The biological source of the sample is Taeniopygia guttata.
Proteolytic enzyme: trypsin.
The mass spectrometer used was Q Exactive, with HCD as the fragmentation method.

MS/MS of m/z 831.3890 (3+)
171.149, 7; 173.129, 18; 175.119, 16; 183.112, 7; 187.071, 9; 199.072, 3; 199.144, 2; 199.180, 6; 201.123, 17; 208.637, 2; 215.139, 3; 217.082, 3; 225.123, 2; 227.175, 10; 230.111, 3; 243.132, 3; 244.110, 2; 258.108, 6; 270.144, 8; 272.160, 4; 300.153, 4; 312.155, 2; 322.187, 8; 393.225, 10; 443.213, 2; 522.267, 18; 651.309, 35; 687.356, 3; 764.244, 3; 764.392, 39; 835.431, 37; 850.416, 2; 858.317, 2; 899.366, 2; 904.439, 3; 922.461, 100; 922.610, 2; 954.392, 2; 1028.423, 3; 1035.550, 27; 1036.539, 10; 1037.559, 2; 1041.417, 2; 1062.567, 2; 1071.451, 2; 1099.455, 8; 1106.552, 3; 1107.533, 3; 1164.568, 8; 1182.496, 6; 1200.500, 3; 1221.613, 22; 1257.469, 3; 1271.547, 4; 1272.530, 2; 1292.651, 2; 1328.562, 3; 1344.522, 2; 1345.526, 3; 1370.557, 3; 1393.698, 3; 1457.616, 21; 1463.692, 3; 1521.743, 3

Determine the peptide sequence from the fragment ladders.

The neutral mass calculated from the precursor m/z 831.3890 and charge 3+ is 2491.145 Da.

y series read C-terminus first; origin at water plus a proton (19.018):
y1 175.119: +156.101 = R
y2 322.187: +147.068 = F
y3 393.225: +71.038 = A
y4 522.267: +129.042 = E
y5 651.309: +129.042 = E
y6 764.392: +113.083 = L/I
y7 835.431: +71.039 = A
y8 922.461: +87.030 = S
y9 1035.550: +113.089 = L/I
y 1221.613: +186.063 = a gap (could be W, or A + D, or E + G, in either order)
y 1292.651: +71.038 = A
y 1393.698: +101.047 = T
y 1521.743: +128.045 = a gap (could be Q, or A + G, in either order)
From the last y ion to the intact peptide (MH+): 970.41 = an open gap

b ladder (N-terminus first), start = proton (1.007):
b2 201.123: +200.116 = a gap (could be L/I + S, or T + V, in either order)
b 1028.423: +827.300 = an open gap
b 1099.455: +71.032 = A
b 1200.500: +101.045 = T
b 1271.547: +71.047 = A
b 1328.562: +57.015 = G
b 1457.616: +129.054 = E

b 201.123 plus y 1521.743 differs from the neutral mass plus two protons by 770.29 = an open gap
b 1028.423 plus y 1521.743 differs from the neutral mass plus two protons by 57.01 = G

These steps get as far as [200.116][770.29]GATAGELSALEEAFR, leaving the gaps open. Each L may be isoleucine.

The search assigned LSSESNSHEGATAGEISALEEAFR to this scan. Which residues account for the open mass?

Gap 200.116 -> LS (200.116)
Gap 770.29 -> SESNSHE (770.283)
Total: 2491.146 Da calculated, 2491.145 Da from the precursor.

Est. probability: 0.99
Peak labels: 173.129 a2, 175.119 y1, 183.112 b2-H2O, 187.071 EG internal, 199.072 SE-H2O internal, 201.123 b2, 215.139 EI-CO internal, 217.082 SE internal, 225.123 EI-H2O internal, 230.111 GAT internal, 243.132 EI internal, 258.108 EGA internal, 270.144 b3-H2O, 272.160 ISA internal, 300.153 GEI internal, 322.187 y2, 393.225 y3, 443.213 ALEE internal, 522.267 y4, 651.309 y5, 764.392 y6, 835.431 y7, 922.461 y8, 954.392 b9-NH3, 1028.423 b10, 1035.550 y9, 1099.455 b11, 1182.496 b12-H2O, 1200.500 b12, 1221.613 y11, 1271.547 b13, 1292.651 y12, 1328.562 b14, 1393.698 y13, 1457.616 b15, 1521.743 y15